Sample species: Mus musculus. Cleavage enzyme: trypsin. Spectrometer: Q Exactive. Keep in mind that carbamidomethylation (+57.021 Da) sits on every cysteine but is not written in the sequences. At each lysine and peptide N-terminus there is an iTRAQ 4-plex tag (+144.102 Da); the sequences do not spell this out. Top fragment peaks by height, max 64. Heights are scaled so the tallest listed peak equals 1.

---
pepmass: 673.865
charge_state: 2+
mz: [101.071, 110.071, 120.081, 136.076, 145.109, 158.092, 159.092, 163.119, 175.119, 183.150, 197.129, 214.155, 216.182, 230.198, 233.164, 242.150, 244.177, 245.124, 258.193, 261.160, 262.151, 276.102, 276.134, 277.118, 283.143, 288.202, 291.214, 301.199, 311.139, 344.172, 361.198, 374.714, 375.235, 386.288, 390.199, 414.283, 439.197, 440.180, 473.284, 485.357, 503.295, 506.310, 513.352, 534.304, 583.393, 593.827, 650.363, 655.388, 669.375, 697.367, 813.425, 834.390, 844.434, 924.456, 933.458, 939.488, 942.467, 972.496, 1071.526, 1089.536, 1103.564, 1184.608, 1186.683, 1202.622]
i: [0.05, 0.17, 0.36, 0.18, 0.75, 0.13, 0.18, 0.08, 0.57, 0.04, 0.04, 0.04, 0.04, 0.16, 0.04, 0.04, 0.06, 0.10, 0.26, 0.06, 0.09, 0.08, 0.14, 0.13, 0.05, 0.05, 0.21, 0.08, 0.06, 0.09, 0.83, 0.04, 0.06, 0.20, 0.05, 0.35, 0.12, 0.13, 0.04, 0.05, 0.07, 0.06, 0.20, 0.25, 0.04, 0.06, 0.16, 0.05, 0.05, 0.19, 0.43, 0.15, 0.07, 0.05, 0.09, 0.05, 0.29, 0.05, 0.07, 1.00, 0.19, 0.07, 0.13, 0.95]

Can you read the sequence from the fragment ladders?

Precursor (2+) at m/z 673.865: neutral mass 1345.715 Da.

y ions: C-terminus first, starting mass water plus a proton (19.018):
y1 175.119: +156.101 = R
y2 262.151: +87.032 = S
y3 375.235: +113.084 = L/I
y4 503.295: +128.060 = Q
y5 650.363: +147.068 = F
y6 813.425: +163.062 = Y
y7 942.467: +129.042 = E
y8 1089.536: +147.069 = F
From the final y ion to the whole peptide (MH+): 257.19 = L/I with the terminal +144.10

Reading from the N-terminal end, the b series starts at a proton (1.007):
b1 258.193: +257.186 = L/I with the terminal +144.10
b3 534.304: +276.111 = tentatively E + F, order unknown
b4 697.367: +163.063 = Y
b5 844.434: +147.067 = F
b6 972.496: +128.062 = Q
MH+ minus water minus the last b ion: 356.22 = a stretch that the mass alone does not identify

The match is the peptide IFEYFQISR. Its calculated mass is 1345.715 Da. Telling L from I takes more than these masses.

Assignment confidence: 0.99
Peak assignments: 175.119 = y1+ | 262.151 = y2+ | 375.235 = y3+ | 503.295 = y4+ | 650.363 = y5+ | 813.425 = y6+ | 942.467 = y7+ | 1089.536 = y8+ | 258.193 = b1+ | 534.304 = b3+ | 697.367 = b4+ | 844.434 = b5+ | 972.496 = b6+ | 158.092 = y1-NH3+ | 245.124 = y2-NH3+ | 924.456 = y7-H2O+ | 1071.526 = y8-H2O+ | 230.198 = a1+ | 506.310 = a3+ | 669.375 = a4+ | 214.155 = internal-QI-CO | 242.150 = internal-QI | 276.134 = internal-FQ | 277.118 = internal-FE | 283.143 = internal-YF-CO | 311.139 = internal-YF | 439.197 = internal-YFQ | 440.180 = internal-FEY | 101.071 = immonium Q | 120.081 = immonium F | 136.076 = immonium Y | 145.109 = cleaved tag